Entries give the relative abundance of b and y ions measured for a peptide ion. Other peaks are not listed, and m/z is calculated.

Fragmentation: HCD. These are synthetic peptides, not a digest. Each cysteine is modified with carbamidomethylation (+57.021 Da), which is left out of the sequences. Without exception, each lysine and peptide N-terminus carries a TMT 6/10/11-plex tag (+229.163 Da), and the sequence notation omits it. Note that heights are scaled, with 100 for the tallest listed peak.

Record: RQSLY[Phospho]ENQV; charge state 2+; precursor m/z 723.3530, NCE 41
BEGIN PEAKS
118.086,"8" <y1>
357.727,"86" <b4^2>
386.271,"38" <b1>
479.241,"88" <b5^2>
514.330,"13" <b2>
543.763,"59" <b6^2>
600.784,"100" <b7^2>
601.362,"11" <b3>
664.814,"13" <b8^2>
714.446,"27" <b4>
957.476,"10" <b5>
1086.518,"12" <b6>
1200.561,"19" <b7>
END PEAKS

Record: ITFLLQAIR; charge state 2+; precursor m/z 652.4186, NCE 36
BEGIN PEAKS
175.119,"73" <y1>
288.203,"5" <y2>
343.254,"50" <b1>
359.240,"8" <y3>
444.302,"22" <b2>
487.299,"11" <y4>
591.370,"38" <b3>
600.383,"16" <y5>
704.454,"91" <b4>
713.467,"16" <y6>
817.539,"54" <b5>
860.535,"27" <y7>
945.597,"38" <b6>
961.583,"100" <y8>
1016.634,"39" <b7>
1129.718,"13" <b8>
END PEAKS

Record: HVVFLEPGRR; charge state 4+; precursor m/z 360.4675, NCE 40
BEGIN PEAKS
175.119,"44" <y1>
184.118,"13" <b1^2>
233.652,"1" <b2^2>
243.151,"43" <y4^2>
283.187,"3" <b3^2>
307.672,"2" <y5^2>
331.220,"1" <y2>
364.214,"4" <y6^2>
367.229,"100" <b1>
388.242,"3" <y3>
437.748,"6" <y7^2>
466.298,"25" <b2>
485.294,"14" <y4>
565.366,"6" <b3>
614.337,"3" <y5>
712.434,"1" <b4>
727.421,"2" <y6>
END PEAKS

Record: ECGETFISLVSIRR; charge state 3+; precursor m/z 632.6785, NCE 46
BEGIN PEAKS
175.119,"100" <y1>
315.706,"4" <y5^2>
331.220,"18" <y2>
359.213,"32" <b1>
372.248,"3" <y6^2>
415.764,"4" <y7^2>
444.304,"2" <y3>
472.306,"7" <y8^2>
519.243,"26" <b2>
531.336,"11" <y4>
576.265,"44" <b3>
596.364,"2" <y10^2>
630.405,"9" <y5>
705.307,"98" <b4>
743.489,"4" <y6>
806.355,"71" <b5>
830.521,"10" <y7>
943.605,"3" <y8>
953.424,"24" <b6>
1066.508,"6" <b7>
1153.540,"3" <b8>
END PEAKS

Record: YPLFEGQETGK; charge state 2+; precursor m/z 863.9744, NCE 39
BEGIN PEAKS
376.276,"43" <y1>
393.234,"100" <b1>
433.297,"35" <y2>
490.286,"17" <b2>
534.345,"35" <y3>
603.370,"21" <b3>
663.387,"31" <y4>
750.439,"21" <b4>
791.446,"16" <y5>
848.468,"52" <y6>
879.481,"16" <b5>
977.510,"24" <y7>
1124.578,"19" <y8>
1334.715,"50" <y10>
END PEAKS

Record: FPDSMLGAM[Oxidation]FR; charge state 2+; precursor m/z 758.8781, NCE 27
BEGIN PEAKS
175.119,"12" <y1>
322.187,"3" <y2>
377.239,"100" <b1>
570.762,"4" <y10^2>
589.318,"55" <b3>
676.350,"3" <b4>
710.365,"2" <y6>
807.391,"6" <b5>
920.475,"6" <b6>
928.438,"25" <y8>
977.496,"4" <b7>
1048.533,"6" <b8>
1140.518,"28" <y10>
1195.569,"3" <b9>
END PEAKS